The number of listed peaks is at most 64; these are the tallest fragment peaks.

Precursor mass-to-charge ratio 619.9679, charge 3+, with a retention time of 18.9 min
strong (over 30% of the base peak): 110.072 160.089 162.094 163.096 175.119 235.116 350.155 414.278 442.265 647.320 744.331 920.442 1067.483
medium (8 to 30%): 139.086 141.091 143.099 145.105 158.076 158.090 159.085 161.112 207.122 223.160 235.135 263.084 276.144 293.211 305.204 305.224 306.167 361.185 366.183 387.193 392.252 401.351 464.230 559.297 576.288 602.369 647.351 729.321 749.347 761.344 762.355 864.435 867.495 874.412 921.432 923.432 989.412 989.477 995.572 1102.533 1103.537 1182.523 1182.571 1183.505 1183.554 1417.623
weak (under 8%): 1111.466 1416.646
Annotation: 175.119 (y1 +R), 576.288 (y5), 647.320 (y6 +A), 762.355 (y7 +D), 920.442 (y9 +GT), 1067.483 (y10 +F), 1182.523 (y11 +D), 1416.646 (y13 +PH), 442.265 (b1 +(+304.21)-H), 158.090 (y1-NH3), 744.331 (y7-H2O), 414.278 (a1), 110.072 (imm(H))
Proposed sequence: (+304.21)-HPHDFGTDAQAAMR
Match probability: 0.99
Other candidates: -
Mods: an iTRAQ 8-plex tag on the N-terminus
Precursor error: -4.1 ppm
Explained intensity: 36%
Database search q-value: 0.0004
Order taken from the database: P2-H3, G6-T7, Q10-M13

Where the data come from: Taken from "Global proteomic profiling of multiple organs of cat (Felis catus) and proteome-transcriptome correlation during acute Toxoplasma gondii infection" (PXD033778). Organism: Felis catus. The sample: time: 7 days post-infection. The proteins were cleaved with trypsin. Data acquired on TripleTOF 5600.